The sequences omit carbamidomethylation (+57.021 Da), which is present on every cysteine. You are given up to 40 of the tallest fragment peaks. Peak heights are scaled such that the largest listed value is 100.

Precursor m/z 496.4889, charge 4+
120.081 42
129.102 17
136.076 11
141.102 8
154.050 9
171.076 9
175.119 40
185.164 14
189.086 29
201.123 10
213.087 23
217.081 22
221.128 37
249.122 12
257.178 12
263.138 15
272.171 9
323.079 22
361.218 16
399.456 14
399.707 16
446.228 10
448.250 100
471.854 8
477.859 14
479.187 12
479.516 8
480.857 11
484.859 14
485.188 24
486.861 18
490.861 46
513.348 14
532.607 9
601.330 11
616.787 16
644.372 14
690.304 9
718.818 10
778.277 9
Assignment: SEEVHWLHVDM[Oxidation]GVSSVR
Posterior probability: 0.90
Competing matches: none in contention
Elemental formula: C85H131N25O28S; Calculated mass: 1981.9316 Da; Explained intensity: 32%; Bonds covered: 7 of 16; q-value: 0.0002; Organism: Homo sapiens; Neutral mass: 1981.926 Da; Residues whose order the peaks leave open: S1-E2, E3-D10, S15-V16
Assigned peaks:
120.081 42 ?
129.102 17 ?
136.076 11 ?
141.102 8 ?
154.050 9 ?
171.076 9 ?
175.119 40 y1
185.164 14 ?
189.086 29 a2
201.123 10 ?
213.087 23 ?
217.081 22 b2
221.128 37 ?
249.122 12 ?
257.178 12 ?
263.138 15 ?
272.171 9 ?
323.079 22 ?
361.218 16 y3
399.456 14 ?
399.707 16 ?
446.228 10 ?
448.250 100 y4
471.854 8 ?
477.859 14 ?
479.187 12 ?
479.516 8 ?
480.857 11 ?
484.859 14 ?
485.188 24 ?
486.861 18 ?
490.861 46 ?
513.348 14 ?
532.607 9 ?
601.330 11 ?
616.787 16 b10^2
644.372 14 ?
690.304 9 b11^2
718.818 10 b12^2
778.277 9 ?

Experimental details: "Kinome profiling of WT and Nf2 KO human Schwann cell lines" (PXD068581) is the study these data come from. Sample from Homo sapiens. Recorded for this sample: strain: hTERT ipn02.3 2lambda Schwann cell line; material: cultured Schwann cells; genotype: NF2 knockout; clone: NF2 knockout clone 3; medium: DMEM with 10% fetal bovine serum; extract: multiplexed kinase inhibitor bead (MIB) enrichment. Proteins were cut into peptides with trypsin. MS2 spectra: HCD, acquired on Q Exactive HF.